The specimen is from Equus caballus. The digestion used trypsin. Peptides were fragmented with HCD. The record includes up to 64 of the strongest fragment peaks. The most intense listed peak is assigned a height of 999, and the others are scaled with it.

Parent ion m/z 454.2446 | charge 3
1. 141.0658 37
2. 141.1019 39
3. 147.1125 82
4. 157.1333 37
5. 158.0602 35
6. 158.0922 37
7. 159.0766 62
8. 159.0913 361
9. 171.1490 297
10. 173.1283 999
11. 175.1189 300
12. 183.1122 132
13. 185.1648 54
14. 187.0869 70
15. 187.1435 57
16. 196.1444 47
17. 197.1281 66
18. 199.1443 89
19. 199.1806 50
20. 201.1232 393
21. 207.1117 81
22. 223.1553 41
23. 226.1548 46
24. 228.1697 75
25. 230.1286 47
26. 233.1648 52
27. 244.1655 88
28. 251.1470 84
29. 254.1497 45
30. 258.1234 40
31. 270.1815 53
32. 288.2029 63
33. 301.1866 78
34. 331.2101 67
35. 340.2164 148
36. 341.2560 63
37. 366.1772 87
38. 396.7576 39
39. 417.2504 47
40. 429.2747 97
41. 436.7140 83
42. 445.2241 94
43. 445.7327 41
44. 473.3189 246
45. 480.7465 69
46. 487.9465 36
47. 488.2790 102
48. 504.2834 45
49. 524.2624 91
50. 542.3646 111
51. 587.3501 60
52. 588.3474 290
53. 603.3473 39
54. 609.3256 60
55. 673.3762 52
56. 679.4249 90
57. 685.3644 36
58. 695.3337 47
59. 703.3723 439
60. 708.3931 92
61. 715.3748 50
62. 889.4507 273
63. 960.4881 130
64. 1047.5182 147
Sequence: SIISAWDDGKIR
Estimated probability: 0.99
Could also be: none
Modified residues: none | Molecular formula: C60H97N17O19 | Theoretical neutral mass: 1359.7147 Da | Explained intensity: 59% | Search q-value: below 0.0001 | Taxon: Equus caballus | Neutral mass: 1359.712 Da | Order not shown by the fragments: S1-I2, G9-K10
Ion assignments:
1. 141.0658 37 <SA-H2O internal>
2. 141.1019 39 <?>
3. 147.1125 82 <?>
4. 157.1333 37 <?>
5. 158.0602 35 <?>
6. 158.0922 37 <y1-NH3>
7. 159.0766 62 <SA internal>
8. 159.0913 361 <W immonium>
9. 171.1490 297 <?>
10. 173.1283 999 <a2>
11. 175.1189 300 <y1>
12. 183.1122 132 <b2-H2O>
13. 185.1648 54 <?>
14. 187.0869 70 <?>
15. 187.1435 57 <?>
16. 196.1444 47 <?>
17. 197.1281 66 <?>
18. 199.1443 89 <?>
19. 199.1806 50 <?>
20. 201.1232 393 <b2>
21. 207.1117 81 <?>
22. 223.1553 41 <?>
23. 226.1548 46 <?>
24. 228.1697 75 <?>
25. 230.1286 47 <AW-CO internal>
26. 233.1648 52 <?>
27. 244.1655 88 <?>
28. 251.1470 84 <?>
29. 254.1497 45 <?>
30. 258.1234 40 <AW internal>
31. 270.1815 53 <?>
32. 288.2029 63 <y2>
33. 301.1866 78 <?>
34. 331.2101 67 <?>
35. 340.2164 148 <?>
36. 341.2560 63 <?>
37. 366.1772 87 <?>
38. 396.7576 39 <?>
39. 417.2504 47 <?>
40. 429.2747 97 <?>
41. 436.7140 83 <y7-NH3^2>
42. 445.2241 94 <?>
43. 445.7327 41 <?>
44. 473.3189 246 <y4>
45. 480.7465 69 <y8^2>
46. 487.9465 36 <?>
47. 488.2790 102 <?>
48. 504.2834 45 <?>
49. 524.2624 91 <y9^2>
50. 542.3646 111 <?>
51. 587.3501 60 <?>
52. 588.3474 290 <y5>
53. 603.3473 39 <?>
54. 609.3256 60 <?>
55. 673.3762 52 <?>
56. 679.4249 90 <?>
57. 685.3644 36 <y6-H2O>
58. 695.3337 47 <?>
59. 703.3723 439 <y6>
60. 708.3931 92 <?>
61. 715.3748 50 <?>
62. 889.4507 273 <y7>
63. 960.4881 130 <y8>
64. 1047.5182 147 <y9>